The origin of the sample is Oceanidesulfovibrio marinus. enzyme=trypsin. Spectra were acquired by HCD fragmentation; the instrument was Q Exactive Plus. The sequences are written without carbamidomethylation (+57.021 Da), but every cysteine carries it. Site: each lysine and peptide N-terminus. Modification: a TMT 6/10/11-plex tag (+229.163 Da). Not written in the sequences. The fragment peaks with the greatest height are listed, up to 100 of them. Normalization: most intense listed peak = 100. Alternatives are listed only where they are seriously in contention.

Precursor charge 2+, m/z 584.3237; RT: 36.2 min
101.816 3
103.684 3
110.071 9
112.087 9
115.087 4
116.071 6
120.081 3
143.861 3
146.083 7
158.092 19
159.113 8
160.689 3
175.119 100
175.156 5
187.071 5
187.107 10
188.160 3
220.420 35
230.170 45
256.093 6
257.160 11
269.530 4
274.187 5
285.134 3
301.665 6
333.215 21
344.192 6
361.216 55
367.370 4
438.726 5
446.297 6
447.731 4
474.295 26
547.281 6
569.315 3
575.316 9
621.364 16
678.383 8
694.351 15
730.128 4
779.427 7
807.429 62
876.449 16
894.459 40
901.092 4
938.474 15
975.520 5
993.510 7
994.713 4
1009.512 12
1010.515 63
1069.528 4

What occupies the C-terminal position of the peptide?
Residue: arginine (R).

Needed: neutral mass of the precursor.
Result 1166.633 Da; calc: (m/z − 1.00728) × 2.

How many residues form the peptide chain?
The peptide has 8 residues.

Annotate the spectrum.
{"Imm-R-NH3": 112.087, "Imm-F": 120.081, "y1-NH3": 158.092, "int. SV-CO": 159.113, "y1": 175.119, "int. GE": 187.071, "int. SV": 187.107, "whole tag": 230.170, "y2-NH3": 257.160, "y2": 274.187, "a1": 333.215, "y3-NH3": 344.192, "a2": 446.297, "b2": 474.295, "y5": 547.281, "prec-H2O²⁺": 575.316, "b3": 621.364, "b4": 678.383, "y6": 694.351, "a5": 779.427, "b5": 807.429, "b6-H2O": 876.449, "b6": 894.459, "b7-H2O": 975.520}

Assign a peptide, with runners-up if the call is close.
MIFGESVR [0.99]

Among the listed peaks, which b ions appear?
b2, b3, b4, b5 and b6.

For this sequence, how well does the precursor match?
Error in ppm: +0.7 (calculated m/z 584.3233).